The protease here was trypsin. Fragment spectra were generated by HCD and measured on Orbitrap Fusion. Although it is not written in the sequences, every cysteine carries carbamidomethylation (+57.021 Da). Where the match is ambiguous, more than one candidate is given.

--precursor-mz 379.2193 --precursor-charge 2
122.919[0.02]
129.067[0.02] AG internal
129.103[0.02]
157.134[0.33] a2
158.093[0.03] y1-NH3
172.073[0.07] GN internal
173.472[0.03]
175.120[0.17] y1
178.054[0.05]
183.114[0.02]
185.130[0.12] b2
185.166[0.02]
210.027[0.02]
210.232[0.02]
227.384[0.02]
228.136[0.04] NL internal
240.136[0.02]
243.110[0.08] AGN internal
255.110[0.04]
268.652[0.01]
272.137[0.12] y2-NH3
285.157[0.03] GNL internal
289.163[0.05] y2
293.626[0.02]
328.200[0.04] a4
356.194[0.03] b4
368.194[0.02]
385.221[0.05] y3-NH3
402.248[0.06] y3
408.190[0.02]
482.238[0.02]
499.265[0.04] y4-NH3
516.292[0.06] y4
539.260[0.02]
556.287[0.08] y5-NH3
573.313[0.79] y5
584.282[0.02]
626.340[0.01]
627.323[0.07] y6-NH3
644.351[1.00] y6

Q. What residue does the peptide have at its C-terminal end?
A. Arginine, symbol R.

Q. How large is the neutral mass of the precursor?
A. By the relation M = (m/z − 1.00728) × 2, M is 756.424 Da.

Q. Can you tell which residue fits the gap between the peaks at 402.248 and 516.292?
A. They sit 114.044 apart, and that matches asparagine (N) (residue mass 114.043).

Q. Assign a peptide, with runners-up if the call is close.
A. IAGNLNR
Match probability: 99%
Not ruled out: n/a

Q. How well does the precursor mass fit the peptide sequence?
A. Computed m/z 379.2194, giving -0.2 ppm error.